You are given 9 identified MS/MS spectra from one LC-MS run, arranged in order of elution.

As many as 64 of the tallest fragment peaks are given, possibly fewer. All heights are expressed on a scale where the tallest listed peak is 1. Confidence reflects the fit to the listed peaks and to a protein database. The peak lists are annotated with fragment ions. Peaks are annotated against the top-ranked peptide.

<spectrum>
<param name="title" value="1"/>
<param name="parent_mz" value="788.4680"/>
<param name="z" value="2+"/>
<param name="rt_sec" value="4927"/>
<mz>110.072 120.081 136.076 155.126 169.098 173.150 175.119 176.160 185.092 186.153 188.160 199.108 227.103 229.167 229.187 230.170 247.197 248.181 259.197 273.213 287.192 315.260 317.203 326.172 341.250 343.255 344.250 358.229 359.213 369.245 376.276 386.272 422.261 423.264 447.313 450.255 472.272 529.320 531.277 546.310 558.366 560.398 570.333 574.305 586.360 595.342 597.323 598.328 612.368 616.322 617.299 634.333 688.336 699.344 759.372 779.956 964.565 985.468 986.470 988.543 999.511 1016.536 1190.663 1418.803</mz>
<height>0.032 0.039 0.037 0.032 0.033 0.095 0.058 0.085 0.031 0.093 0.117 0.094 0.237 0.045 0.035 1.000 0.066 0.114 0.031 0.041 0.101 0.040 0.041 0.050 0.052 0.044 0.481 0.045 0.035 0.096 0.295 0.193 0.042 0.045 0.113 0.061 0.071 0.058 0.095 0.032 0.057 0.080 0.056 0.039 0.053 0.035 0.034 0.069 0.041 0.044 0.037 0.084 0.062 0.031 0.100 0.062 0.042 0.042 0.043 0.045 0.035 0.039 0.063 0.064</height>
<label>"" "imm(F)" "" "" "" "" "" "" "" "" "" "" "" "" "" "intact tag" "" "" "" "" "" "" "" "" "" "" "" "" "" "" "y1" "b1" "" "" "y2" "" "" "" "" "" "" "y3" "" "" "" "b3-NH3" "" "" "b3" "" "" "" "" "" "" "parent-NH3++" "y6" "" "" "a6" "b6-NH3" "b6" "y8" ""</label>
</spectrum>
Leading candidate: [+229.1629]-RPEFQELAK[+229.1629]
Estimated confidence: 99%
Bonds covered: 5 of 8

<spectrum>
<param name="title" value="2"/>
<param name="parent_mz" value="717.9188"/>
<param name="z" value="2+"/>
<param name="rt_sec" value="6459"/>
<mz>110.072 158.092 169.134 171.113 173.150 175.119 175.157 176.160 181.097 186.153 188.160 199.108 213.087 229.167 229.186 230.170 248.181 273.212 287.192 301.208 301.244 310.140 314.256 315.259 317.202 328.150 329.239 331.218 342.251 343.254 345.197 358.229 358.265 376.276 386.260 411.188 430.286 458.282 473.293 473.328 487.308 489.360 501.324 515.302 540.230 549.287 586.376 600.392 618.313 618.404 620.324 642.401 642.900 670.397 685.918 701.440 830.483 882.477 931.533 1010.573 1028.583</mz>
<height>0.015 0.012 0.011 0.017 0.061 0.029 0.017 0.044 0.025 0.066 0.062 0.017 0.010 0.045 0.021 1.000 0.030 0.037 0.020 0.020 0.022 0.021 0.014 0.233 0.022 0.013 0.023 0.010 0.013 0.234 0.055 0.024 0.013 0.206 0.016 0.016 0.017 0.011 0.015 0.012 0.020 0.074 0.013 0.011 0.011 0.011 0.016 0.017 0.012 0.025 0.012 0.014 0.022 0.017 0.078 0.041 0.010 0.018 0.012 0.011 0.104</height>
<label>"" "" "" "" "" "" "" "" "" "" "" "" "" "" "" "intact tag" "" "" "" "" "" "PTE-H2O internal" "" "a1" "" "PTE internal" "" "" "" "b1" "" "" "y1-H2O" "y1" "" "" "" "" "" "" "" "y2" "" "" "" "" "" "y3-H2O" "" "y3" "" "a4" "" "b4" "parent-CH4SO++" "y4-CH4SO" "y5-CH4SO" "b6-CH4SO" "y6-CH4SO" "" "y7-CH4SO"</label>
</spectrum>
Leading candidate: [+229.1629]-LPTEM[+15.9949]EIK[+229.1629]
Estimated confidence: 99%
Bonds covered: 5 of 7

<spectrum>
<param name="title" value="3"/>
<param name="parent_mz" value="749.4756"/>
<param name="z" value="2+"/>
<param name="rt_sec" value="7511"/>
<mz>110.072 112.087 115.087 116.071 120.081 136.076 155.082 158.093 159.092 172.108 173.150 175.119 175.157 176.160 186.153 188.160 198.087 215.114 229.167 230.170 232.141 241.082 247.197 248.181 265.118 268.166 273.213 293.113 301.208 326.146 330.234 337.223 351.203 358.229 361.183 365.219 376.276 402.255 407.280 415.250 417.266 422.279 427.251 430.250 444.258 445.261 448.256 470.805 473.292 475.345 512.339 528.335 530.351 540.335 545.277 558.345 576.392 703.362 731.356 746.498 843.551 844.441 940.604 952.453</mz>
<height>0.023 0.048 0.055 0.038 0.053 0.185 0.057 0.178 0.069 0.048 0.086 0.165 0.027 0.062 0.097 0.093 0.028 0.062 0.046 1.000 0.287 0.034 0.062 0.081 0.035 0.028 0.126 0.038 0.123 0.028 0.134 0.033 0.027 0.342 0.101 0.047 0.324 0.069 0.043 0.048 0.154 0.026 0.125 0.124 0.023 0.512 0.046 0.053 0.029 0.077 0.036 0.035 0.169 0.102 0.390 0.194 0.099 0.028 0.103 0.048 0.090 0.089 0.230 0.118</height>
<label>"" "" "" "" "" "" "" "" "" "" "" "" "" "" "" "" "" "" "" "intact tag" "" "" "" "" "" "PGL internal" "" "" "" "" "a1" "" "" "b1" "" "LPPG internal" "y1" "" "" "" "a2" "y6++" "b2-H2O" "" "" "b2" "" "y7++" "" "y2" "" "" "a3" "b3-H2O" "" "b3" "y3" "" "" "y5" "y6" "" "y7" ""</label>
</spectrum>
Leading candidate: [+229.1629]-QSLPPGLTVK[+229.1629]
Estimated confidence: 99%
Bonds covered: 8 of 9
Another precursor seems to contribute: [+229.1629]-AEDWLYEEGR (2+), giving y1 (175.12); y2 (232.14); y3 (361.18); b2 (430.25); b3 (545.28); b4 (731.36); b5 (844.44); y7 (952.45)

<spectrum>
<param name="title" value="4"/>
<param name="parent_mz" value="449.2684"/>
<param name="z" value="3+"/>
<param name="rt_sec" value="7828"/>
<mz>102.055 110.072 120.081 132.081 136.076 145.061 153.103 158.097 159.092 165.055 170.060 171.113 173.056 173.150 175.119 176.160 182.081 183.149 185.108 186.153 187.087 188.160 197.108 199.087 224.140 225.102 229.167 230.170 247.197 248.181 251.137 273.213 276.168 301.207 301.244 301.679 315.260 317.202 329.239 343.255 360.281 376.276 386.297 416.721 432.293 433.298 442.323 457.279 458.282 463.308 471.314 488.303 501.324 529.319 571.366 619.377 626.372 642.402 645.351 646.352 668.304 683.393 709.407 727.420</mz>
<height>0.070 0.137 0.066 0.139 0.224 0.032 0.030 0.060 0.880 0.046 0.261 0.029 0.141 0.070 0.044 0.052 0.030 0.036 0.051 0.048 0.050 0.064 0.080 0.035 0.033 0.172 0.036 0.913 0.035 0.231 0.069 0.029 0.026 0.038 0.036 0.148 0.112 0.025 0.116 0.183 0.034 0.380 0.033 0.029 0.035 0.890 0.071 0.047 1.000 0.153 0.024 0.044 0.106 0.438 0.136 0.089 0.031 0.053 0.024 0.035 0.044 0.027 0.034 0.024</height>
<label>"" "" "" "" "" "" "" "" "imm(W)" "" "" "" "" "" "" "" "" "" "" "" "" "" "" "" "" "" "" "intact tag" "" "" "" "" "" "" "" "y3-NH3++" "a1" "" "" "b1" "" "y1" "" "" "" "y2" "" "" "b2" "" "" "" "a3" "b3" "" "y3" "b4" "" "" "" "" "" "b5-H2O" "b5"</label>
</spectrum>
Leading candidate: [+229.1629]-LDAPTWGK[+229.1629]
Estimated confidence: 99%
Bonds covered: 7 of 7

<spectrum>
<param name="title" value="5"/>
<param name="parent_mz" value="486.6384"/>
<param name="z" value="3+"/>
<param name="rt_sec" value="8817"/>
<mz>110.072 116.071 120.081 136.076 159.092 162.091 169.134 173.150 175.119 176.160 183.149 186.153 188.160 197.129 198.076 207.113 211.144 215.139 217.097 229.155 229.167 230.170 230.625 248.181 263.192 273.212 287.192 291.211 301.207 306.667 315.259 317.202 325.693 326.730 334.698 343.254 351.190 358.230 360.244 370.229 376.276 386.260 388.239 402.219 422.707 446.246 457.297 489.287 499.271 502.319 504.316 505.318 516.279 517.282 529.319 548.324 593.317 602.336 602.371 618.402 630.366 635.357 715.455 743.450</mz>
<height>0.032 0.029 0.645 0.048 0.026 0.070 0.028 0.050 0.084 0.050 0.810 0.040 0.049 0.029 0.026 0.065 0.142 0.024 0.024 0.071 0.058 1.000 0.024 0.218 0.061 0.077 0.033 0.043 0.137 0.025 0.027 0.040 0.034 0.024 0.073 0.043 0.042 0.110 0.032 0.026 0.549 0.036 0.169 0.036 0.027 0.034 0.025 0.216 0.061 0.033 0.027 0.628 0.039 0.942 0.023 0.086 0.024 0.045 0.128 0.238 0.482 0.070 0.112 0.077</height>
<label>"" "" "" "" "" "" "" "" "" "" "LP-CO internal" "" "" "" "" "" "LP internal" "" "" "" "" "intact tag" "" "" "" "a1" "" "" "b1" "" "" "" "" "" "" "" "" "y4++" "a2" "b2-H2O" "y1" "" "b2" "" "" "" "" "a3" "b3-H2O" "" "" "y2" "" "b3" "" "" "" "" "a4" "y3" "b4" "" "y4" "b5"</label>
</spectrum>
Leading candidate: [+229.1629]-ASEILPIEK[+229.1629]
Estimated confidence: 99%
Bonds covered: 8 of 8

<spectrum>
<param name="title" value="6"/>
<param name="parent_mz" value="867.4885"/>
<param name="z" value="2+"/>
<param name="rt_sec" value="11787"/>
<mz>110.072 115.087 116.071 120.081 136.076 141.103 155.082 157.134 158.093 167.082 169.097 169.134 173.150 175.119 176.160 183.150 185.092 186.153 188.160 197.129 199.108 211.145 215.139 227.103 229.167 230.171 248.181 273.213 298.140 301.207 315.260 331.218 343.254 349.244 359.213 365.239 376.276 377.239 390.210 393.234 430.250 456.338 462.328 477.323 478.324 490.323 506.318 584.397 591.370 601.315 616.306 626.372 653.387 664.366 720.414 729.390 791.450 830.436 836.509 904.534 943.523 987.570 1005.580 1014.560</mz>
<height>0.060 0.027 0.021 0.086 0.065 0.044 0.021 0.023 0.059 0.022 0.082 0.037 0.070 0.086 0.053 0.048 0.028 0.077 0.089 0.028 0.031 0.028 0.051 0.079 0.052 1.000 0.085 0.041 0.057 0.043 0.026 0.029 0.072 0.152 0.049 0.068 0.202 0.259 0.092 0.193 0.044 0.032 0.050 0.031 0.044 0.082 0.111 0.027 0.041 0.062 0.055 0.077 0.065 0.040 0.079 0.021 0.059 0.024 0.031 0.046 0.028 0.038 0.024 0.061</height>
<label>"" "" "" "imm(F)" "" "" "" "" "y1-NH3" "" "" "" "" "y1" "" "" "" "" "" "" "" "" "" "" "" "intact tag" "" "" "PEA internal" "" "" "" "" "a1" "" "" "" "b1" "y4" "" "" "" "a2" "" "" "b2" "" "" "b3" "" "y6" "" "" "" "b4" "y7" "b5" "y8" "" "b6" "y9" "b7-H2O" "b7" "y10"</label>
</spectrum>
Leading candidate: [+229.1629]-FITEALTLPEASGR
Estimated confidence: 99%
Bonds covered: 10 of 13

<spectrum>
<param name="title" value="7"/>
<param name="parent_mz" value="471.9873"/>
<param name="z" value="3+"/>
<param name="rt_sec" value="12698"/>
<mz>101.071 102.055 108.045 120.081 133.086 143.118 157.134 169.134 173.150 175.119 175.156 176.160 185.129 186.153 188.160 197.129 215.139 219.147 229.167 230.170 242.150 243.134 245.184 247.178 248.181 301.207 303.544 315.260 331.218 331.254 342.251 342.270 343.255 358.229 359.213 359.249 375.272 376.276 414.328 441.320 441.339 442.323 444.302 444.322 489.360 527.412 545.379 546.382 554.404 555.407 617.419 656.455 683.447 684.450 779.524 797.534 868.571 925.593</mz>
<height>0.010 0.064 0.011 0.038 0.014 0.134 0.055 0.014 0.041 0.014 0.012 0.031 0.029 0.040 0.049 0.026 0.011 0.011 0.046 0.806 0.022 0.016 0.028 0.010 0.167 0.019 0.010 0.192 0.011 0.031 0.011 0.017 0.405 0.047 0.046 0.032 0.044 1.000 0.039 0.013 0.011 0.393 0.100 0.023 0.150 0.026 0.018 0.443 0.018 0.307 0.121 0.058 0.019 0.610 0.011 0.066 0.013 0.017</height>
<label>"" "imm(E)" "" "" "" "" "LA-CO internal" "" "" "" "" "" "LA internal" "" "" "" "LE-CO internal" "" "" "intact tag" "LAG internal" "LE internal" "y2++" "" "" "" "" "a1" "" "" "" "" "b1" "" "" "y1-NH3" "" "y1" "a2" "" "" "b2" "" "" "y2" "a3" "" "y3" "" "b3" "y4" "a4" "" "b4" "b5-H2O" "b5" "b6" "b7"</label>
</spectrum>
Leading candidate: [+229.1629]-IVLELAGIK[+229.1629]
Estimated confidence: 99%
Bonds covered: 8 of 8

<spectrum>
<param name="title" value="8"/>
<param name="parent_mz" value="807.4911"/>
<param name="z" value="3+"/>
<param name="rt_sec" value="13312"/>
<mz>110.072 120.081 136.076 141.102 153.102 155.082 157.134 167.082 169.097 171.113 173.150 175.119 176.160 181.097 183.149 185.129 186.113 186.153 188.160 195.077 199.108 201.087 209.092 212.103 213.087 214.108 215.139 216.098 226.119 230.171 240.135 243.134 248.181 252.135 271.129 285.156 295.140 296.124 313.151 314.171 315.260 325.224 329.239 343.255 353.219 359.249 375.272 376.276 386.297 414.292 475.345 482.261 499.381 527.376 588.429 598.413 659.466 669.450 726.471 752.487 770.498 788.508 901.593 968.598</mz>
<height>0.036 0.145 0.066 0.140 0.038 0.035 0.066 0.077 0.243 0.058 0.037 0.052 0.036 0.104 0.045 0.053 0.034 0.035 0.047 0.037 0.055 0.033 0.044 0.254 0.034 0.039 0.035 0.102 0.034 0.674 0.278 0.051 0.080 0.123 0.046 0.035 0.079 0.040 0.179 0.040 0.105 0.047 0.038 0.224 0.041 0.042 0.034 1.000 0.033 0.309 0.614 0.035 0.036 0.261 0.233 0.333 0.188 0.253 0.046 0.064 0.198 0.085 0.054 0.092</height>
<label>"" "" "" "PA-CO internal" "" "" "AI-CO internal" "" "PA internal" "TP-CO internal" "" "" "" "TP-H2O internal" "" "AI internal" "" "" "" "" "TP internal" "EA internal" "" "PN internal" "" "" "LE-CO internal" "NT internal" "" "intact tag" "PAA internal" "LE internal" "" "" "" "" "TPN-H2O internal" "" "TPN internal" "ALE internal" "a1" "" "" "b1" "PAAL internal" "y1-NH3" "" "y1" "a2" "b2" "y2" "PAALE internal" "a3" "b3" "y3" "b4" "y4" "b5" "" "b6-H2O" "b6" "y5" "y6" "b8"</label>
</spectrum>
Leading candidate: [+229.1629]-LAIAATPTPNTPAALEALVK[+229.1629]
Estimated confidence: 99%
Bonds covered: 13 of 19

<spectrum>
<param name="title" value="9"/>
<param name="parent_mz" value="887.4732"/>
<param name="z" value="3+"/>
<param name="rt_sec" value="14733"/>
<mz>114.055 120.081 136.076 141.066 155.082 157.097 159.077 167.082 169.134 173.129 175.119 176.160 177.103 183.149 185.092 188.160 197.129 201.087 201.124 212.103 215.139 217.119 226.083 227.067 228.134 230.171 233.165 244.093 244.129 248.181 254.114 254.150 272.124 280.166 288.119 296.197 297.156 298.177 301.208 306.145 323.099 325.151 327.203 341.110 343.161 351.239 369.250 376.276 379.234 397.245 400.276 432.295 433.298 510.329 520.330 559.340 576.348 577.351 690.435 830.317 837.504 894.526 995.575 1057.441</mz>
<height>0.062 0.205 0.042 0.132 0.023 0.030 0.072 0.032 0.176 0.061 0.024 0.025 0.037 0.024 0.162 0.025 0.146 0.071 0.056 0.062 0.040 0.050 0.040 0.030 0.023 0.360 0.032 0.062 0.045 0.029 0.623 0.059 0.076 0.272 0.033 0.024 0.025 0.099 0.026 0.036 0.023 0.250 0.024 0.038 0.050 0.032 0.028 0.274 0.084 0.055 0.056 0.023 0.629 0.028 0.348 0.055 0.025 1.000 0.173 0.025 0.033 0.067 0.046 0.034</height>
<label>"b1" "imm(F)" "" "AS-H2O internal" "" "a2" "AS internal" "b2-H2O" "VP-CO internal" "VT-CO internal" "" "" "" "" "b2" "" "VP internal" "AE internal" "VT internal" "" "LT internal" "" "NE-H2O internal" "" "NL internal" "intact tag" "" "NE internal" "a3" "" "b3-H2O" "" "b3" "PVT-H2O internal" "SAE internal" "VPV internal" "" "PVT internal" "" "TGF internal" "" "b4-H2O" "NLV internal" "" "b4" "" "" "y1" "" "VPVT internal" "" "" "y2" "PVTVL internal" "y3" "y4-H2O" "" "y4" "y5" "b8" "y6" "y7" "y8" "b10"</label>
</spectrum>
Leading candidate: [+42.0106]-AASAEDNENLVPVTVLTGFLGSGK[+229.1629]
Estimated confidence: 99%
Bonds covered: 14 of 23

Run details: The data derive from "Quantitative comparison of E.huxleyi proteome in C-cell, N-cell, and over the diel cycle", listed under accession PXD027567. The sample comes from Emiliania huxleyi. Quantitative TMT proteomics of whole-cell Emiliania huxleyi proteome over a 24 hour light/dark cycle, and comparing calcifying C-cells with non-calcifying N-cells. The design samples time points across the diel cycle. Protein digestion was performed with trypsin. The mass spectrometer used was Q Exactive HF, with HCD as the fragmentation method.